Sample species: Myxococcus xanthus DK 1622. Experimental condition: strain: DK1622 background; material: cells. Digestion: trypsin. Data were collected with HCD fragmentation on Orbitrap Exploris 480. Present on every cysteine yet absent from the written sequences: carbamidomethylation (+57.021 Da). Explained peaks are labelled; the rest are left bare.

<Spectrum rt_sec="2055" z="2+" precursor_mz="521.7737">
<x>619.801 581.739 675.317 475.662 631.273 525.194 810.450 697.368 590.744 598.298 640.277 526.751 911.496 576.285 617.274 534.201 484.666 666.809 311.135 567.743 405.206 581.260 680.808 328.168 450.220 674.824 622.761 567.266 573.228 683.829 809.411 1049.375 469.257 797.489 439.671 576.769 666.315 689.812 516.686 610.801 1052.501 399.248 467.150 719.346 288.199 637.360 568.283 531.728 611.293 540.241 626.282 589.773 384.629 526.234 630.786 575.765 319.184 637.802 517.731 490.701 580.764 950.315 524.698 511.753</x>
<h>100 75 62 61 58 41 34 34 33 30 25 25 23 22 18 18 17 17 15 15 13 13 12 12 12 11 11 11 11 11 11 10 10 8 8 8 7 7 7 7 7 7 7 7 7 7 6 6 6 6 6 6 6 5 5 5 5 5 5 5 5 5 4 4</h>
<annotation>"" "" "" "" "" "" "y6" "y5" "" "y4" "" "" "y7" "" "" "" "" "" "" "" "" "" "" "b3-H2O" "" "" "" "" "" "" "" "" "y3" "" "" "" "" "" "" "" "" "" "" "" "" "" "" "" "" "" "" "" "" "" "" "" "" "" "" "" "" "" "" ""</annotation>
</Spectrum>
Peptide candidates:
#1 MTLVEFFR [90%]
Mods: none; Precursor mass error: +1.1 ppm; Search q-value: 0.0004; Measured neutral mass: 1041.533 Da